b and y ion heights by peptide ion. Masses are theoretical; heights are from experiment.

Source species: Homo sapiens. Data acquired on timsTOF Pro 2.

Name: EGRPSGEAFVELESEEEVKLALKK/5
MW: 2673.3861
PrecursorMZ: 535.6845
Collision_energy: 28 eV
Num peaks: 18
275.208 100 y2
515.751 75 b10++
529.334 96 y9++
593.856 78 y10++
637.372 75 y11++
700.508 66 y6
701.893 51 y12++
713.321 43 b7
758.435 93 y13++
784.358 46 b8
799.576 47 y7
822.956 91 y14++
928.619 14 y8
931.427 88 b9
1030.495 33 b10
1057.662 35 y9
1159.538 46 b11
1186.704 42 y10

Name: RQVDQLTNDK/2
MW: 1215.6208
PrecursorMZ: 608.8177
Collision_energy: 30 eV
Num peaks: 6
499.262 99 b4
627.321 75 b5
740.405 61 b6
841.453 100 b7
955.496 80 b8
1070.522 45 b9

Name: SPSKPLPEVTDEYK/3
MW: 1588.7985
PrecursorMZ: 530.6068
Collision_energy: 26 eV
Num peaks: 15
310.176 74 y2
418.729 79 b8++
468.263 64 b9++
490.732 59 y8++
554.246 75 y4
610.356 29 b6
655.293 84 y5
703.364 72 y12++
751.891 50 y13++
754.362 100 y6
836.451 52 b8
883.404 65 y7
935.520 20 b9
980.457 70 y8
1190.594 47 y10

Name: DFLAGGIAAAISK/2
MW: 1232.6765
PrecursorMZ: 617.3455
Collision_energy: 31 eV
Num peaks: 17
263.103 44 b2
347.229 54 y3
376.187 46 b3
418.266 32 y4
447.224 28 b4
489.303 64 y5
504.245 36 b5
560.340 61 y6
561.267 26 b6
673.424 14 y7
674.351 45 b7
730.446 29 y8
745.388 38 b8
787.467 73 y9
858.504 100 y10
887.462 58 b10
971.588 44 y11

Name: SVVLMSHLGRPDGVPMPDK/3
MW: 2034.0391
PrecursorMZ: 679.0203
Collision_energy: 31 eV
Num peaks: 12
286.176 74 b3
359.193 76 y3
556.282 100 y10++
675.353 34 b13++
709.864 76 y13++
724.888 66 b14++
753.380 99 y14++
818.900 64 y15++
838.934 41 b16++
875.442 55 y16++
887.461 46 b17++
974.511 41 y18++

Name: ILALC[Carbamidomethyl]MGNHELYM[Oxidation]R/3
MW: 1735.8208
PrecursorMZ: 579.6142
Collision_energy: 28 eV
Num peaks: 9
227.175 100 b2
322.154 48 y2
432.705 68 y6++
663.773 79 y10++
727.344 56 y5
755.834 92 y12++
812.376 23 y13++
1035.468 49 y8
1166.508 58 y9

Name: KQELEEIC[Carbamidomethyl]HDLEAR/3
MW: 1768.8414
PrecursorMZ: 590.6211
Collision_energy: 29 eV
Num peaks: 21
370.688 61 y6++
386.203 54 b3
450.703 96 y7++
488.283 45 y4
499.287 70 b4
571.767 47 y9++
603.310 28 y5
628.330 77 b5
636.288 31 y10++
641.790 88 b10++
692.830 100 y11++
698.332 43 b11++
740.369 46 y6
757.351 60 y12++
757.373 57 b6
762.854 76 b12++
821.380 40 y13++
870.457 31 b7
900.399 48 y7
1013.483 33 y8
1271.568 42 y10

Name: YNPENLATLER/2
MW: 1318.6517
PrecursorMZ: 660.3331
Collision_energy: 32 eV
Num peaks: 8
504.209 54 b4
518.293 22 y4
589.330 100 y5
618.252 36 b5
702.414 7 y6
816.457 39 y7
945.500 30 y8
1042.553 31 y9

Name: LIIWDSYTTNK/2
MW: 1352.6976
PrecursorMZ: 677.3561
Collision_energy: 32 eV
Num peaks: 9
362.203 82 y3
463.251 38 y4
526.339 46 b4
626.314 25 y5
713.346 41 y6
828.373 76 y7
891.461 58 b7
1014.453 59 y8
1127.537 100 y9

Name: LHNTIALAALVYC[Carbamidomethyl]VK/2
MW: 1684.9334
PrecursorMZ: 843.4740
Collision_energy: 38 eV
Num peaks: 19
251.150 100 b2
365.193 45 b3
466.241 91 b4
569.275 60 y4
579.325 61 b5
650.362 63 b6
668.344 54 y5
763.446 26 b7
781.428 39 y6
834.483 39 b8
852.465 67 y7
905.520 55 b9
923.502 74 y8
1036.586 66 y9
1107.623 37 y10
1117.673 36 b11
1220.707 51 y11
1321.755 49 y12
1435.798 29 y13